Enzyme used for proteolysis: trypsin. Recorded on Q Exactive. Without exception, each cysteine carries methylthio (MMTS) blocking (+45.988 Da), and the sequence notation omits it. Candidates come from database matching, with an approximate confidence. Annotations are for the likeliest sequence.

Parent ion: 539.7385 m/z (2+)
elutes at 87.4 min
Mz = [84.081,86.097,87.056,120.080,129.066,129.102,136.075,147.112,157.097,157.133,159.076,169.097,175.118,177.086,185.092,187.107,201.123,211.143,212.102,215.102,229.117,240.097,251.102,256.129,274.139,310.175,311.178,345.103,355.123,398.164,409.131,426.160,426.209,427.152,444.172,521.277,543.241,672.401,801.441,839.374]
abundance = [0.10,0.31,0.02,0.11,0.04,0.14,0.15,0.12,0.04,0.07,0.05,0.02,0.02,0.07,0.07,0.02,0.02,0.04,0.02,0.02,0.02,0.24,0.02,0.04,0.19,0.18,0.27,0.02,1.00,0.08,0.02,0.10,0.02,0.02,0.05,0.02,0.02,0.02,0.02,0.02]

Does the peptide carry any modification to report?
No, nothing to report.

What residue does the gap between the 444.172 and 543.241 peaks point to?
The gap comes to 99.069. The residue that fits is valine (V), residue mass 99.068.

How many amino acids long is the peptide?
10 amino acid residues.

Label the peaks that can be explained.
y3 at 274.14, Imm-F at 120.08, b4-H2O at 426.16, y2 at 177.09, b4 at 444.17, y2-H2O at 159.08, y3-H2O at 256.13, b5 at 543.24, b2 at 215.10, a2 at 187.11, Imm-N at 87.06

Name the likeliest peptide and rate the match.
1. VDDNVDFPSA: 99%

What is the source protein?
26S proteasome regulatory subunit RPN2 (RPN2, P32565), residues 936 to 945.